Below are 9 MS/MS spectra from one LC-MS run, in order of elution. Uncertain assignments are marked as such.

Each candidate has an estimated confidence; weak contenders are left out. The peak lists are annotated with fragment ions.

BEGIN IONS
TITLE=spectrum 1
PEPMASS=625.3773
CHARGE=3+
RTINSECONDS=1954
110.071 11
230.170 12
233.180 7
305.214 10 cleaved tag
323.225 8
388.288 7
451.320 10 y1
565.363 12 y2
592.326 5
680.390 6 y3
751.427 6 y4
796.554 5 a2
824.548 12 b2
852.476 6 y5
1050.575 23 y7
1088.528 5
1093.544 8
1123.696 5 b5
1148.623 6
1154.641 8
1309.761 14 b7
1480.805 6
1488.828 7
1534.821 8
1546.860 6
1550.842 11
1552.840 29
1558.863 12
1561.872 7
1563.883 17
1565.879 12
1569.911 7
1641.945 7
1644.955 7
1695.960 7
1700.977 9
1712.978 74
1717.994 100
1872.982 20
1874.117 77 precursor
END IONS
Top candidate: [+304.2071]-SK[+304.2071]PTTADNK[+304.2071]
Posterior probability: 0.99
Elemental formula: C63[13C]21H143N15[15N]6O25
Theoretical neutral mass: 1873.1091 Da
Cleavages seen: 6 of 8
Taxon: Rattus norvegicus

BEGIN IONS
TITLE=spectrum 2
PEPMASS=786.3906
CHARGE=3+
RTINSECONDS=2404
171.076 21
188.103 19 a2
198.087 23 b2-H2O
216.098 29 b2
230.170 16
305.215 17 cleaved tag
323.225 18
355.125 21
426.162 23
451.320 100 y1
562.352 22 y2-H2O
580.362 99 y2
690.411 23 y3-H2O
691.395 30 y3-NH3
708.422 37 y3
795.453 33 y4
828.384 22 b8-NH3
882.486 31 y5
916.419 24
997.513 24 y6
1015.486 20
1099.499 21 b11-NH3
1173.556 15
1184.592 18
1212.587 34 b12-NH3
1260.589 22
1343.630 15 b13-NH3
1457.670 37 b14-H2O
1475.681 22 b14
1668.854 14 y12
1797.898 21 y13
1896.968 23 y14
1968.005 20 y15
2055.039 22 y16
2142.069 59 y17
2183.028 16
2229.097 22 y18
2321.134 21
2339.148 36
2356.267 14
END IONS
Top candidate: QSSSAVERPSSLMDSSQEK[+304.2071]
Posterior probability: 0.99
Elemental formula: C89[13C]7H162N26[15N]2O38S
Theoretical neutral mass: 2356.1501 Da
Cleavages seen: 13 of 18

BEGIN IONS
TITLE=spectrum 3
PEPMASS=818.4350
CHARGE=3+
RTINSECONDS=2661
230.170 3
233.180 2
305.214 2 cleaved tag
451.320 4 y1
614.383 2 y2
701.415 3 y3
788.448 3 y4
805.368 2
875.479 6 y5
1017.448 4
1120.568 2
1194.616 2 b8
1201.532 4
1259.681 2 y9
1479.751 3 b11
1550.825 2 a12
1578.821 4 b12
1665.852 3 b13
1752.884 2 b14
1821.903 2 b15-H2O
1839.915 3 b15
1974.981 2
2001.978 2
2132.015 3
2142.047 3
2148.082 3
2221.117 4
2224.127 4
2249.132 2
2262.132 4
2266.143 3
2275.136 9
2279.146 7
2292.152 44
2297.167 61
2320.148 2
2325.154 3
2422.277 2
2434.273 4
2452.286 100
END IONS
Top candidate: [+304.2071]-SQSWSR[+14.0157]GSPSTVSSSYK[+304.2071]
Posterior probability: 0.35
Alternatives: something unlisted (0.65)

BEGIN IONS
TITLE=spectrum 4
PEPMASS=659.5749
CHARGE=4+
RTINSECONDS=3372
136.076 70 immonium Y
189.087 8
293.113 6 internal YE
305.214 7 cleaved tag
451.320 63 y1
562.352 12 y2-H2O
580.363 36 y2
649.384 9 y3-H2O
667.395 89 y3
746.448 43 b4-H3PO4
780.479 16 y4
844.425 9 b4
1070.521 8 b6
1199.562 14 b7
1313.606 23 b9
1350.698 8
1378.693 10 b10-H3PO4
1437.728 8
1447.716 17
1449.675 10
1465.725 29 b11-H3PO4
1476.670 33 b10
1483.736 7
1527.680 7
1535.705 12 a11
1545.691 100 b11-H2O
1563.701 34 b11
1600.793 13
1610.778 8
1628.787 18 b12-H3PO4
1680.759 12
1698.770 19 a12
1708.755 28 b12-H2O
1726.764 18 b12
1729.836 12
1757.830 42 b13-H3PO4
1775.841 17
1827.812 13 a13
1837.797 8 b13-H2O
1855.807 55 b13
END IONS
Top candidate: [+304.2071]-TTRT[+79.9663]PEEGGYSYEISEK[+304.2071]
Posterior probability: 0.60
Alternatives: [+304.2071]-TT[+79.9663]RTPEEGGYSYEISEK[+304.2071] (0.35)
The doubt is over which residue is modified.
Taxon: Rattus norvegicus

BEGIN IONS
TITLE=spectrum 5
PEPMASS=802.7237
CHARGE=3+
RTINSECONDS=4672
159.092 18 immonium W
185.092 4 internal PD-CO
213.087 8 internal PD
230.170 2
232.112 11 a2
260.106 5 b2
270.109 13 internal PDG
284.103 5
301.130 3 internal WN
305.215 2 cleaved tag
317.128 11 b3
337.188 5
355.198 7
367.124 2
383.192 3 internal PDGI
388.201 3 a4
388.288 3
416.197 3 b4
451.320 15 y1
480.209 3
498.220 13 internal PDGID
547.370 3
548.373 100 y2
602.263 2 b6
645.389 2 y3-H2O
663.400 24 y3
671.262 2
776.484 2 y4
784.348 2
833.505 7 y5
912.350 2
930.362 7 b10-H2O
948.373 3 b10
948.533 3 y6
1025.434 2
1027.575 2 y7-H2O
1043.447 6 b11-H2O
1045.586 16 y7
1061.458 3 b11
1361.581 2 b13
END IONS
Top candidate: C[+57.0215]VGVGESDGSIWNPDGIDPK[+304.2071]
Posterior probability: 0.99
Elemental formula: C97[13C]7H161N25[15N]2O36S
Theoretical neutral mass: 2405.1494 Da
Cleavages seen: 13 of 19
Taxon: Rattus norvegicus

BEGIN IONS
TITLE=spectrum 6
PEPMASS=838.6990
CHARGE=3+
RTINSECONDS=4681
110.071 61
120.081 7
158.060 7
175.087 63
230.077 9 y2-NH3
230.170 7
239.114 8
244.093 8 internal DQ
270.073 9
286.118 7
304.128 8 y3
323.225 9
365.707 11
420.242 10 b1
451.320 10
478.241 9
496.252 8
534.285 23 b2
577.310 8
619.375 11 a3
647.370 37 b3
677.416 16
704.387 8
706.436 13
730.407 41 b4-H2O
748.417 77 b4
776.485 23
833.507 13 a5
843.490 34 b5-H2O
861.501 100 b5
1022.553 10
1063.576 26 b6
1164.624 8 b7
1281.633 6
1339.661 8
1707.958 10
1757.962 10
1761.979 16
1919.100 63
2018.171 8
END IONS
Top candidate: [+304.2071]-DNLTLW[+15.9949]TSDQQDDDGGEGNN
Posterior probability: 0.40
Alternatives: something unlisted (0.60)

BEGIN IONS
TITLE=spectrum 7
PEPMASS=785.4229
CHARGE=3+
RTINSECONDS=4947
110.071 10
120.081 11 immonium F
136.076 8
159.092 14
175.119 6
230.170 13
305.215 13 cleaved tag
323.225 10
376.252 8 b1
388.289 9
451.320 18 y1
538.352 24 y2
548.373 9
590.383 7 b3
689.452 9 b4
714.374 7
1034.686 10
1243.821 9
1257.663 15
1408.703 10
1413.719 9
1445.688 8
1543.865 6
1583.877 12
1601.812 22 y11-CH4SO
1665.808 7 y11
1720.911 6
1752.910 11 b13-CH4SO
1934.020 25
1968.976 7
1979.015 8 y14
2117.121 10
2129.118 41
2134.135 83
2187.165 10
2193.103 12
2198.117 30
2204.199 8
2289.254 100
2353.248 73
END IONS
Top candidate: [+304.2071]-ALTVPELTQQM[+15.9949]FDSK[+304.2071] + a sodium ion in place of a proton (+21.982 Da) (site open)
Posterior probability: 0.40
Alternatives: something unlisted (0.60)

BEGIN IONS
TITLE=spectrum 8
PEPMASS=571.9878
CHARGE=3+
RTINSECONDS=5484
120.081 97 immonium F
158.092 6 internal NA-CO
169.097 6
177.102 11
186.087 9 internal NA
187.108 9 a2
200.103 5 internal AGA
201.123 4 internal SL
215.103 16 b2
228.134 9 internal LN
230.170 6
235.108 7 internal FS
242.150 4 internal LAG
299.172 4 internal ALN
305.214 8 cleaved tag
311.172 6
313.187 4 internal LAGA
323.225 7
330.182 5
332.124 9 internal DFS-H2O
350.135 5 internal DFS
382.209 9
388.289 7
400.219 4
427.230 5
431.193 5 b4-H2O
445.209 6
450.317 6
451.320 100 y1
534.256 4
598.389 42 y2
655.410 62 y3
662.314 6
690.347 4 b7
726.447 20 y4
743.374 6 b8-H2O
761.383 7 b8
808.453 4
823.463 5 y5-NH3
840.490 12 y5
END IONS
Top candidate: VDFSLAGALNAGFK[+304.2071]
Posterior probability: 0.99
Elemental formula: C73[13C]7H125N17[15N]2O22
Theoretical neutral mass: 1712.9422 Da
Cleavages seen: 8 of 13
Taxon: Rattus norvegicus

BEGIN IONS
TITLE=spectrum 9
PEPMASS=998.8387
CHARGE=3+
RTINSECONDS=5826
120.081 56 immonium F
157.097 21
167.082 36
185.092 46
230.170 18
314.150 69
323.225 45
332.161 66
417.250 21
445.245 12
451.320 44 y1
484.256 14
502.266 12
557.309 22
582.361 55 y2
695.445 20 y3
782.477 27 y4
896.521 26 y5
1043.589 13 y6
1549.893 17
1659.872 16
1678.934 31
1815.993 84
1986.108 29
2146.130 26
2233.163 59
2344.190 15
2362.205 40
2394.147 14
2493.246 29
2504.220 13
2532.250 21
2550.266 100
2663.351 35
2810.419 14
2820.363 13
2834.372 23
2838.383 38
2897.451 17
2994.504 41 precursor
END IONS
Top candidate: [+304.2071]-PSFLGMESC[+57.0215]GIHETTFNSIMK[+304.2071]
Posterior probability: 0.90
Elemental formula: C119[13C]14H210N28[15N]4O39S3
Theoretical neutral mass: 2993.4946 Da
Cleavages seen: 6 of 20

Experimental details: Origin (species): Rattus norvegicus. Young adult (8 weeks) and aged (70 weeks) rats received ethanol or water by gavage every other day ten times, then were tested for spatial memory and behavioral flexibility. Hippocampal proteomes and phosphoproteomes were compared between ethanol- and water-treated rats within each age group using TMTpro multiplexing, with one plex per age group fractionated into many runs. The protease here was trypsin. Instrument for these spectra: Q Exactive HF.